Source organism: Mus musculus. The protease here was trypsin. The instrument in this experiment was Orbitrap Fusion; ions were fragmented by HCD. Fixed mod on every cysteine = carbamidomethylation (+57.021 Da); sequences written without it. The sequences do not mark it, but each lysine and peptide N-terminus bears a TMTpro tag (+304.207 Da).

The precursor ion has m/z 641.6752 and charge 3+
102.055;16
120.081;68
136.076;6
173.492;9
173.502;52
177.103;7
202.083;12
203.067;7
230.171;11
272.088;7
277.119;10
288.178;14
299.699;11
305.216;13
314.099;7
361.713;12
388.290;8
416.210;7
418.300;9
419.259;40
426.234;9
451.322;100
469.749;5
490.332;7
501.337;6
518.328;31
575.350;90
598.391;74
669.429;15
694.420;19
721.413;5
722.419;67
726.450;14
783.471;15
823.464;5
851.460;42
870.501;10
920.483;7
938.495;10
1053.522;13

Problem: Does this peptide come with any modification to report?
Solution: None to report.

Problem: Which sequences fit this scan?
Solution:
#1 NVGFESDSGGAFK (confidence 99%)

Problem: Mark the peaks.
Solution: 451.322 = y1; 575.350 = b3; 598.391 = y2; 120.081 = imm. F; 722.419 = b4; 851.460 = b5; 419.259 = b1; 518.328 = b2; 694.420 = a4; 102.055 = imm. E; 669.429 = y3; 783.471 = y5; 726.450 = y4; 1053.522 = b7; 305.216 = intact tag; 202.083 = SGG internal; 299.699 = y2^2; 870.501 = y6; 277.119 = FE internal; 938.495 = b6; 920.483 = b6-H2O; 490.332 = a2; 203.067 = SD internal; 823.464 = a5

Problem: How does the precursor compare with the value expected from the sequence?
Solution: +0.4 ppm, based on a calculated m/z of 641.6750.

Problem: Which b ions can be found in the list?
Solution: b1, b2, b3, b4, b5, b6 and b7.

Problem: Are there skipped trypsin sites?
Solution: It has none.

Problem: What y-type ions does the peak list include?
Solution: y1, y2, y3, y4, y5 and y6.